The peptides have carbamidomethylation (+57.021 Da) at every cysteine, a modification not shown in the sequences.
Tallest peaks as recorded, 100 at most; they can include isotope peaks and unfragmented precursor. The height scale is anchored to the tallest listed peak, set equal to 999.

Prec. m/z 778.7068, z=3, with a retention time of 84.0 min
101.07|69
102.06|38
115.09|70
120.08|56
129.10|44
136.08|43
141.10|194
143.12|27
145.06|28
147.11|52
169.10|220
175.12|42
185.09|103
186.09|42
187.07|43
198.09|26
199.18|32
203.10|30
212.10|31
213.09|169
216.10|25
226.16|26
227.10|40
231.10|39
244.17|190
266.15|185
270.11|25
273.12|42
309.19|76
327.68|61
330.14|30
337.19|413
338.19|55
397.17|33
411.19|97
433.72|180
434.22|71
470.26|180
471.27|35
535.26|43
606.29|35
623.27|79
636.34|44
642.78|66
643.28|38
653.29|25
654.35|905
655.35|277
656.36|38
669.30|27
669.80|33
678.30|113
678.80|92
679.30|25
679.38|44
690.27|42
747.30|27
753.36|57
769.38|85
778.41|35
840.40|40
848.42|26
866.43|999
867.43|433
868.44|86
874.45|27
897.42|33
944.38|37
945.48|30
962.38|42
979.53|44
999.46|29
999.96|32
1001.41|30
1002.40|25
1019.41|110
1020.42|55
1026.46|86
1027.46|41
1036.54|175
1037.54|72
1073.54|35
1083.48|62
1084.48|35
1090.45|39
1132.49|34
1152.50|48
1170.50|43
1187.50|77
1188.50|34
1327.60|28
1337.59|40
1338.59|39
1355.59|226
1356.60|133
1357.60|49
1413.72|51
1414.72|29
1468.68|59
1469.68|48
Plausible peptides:
1) APPAPGDFSGEGSQGLPDPSPEPK	0.99
Elemental formula: C102H152N26O37
Explained intensity: 82%
Cleavages seen: 17 of 23
Protein's organism: Homo sapiens
Residues whose order the peaks leave open: A1-P2, P5-D7, S13-Q14, P19-S20, P21-E22
Annotated peaks:
147.11 y1
244.17 y2
470.26 y4
654.35 y6
327.68 y6++
769.38 y7
866.43 y8
433.72 y8++
1036.54 y10
999.46 y20++
169.10 b2
266.15 b3
337.19 b4
606.29 b7
753.36 b8
840.40 b9
897.42 b10
1026.46 b11
1083.48 b12
1355.59 b15
1468.68 b16
129.10 y1-H2O
226.16 y2-H2O
636.34 y6-H2O
848.42 y8-H2O
1152.50 b13-H2O
1337.59 b15-H2O
141.10 a2
309.19 a4
1327.60 a15
145.06 int(SG)
185.09 int(PS)
186.09 int(QG)
187.07 int(GE)
198.09 int(SQ-H2O)
213.09 int(PD)
216.10 int(SQ)
227.10 int(PE)
270.11 int(PGD)
273.12 int(GSQ)
330.14 int(GSQG)
397.17 int(PDPS)
411.19 int(PSPE)
535.26 int(PPAPGD)
623.27 int(PDPSPE)
101.07 imm Q
102.06 imm E
120.08 imm F
338.19 b4 iso1
434.22 y8++ iso1
471.27 y4 iso1
655.35 y6 iso1
656.36 y6 iso2
867.43 y8 iso1
868.44 y8 iso2
999.96 y20++ iso1
1027.46 b11 iso1
1037.54 y10 iso1
1084.48 b12 iso1
1338.59 b15-H2O iso1
1356.60 b15 iso1
1357.60 b15 iso2
1469.68 b16 iso1

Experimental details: Derived from Homo sapiens. Sample details: material: saliva; clinical group: healthy; fraction: 2. The spectra were recorded with HCD fragmentation.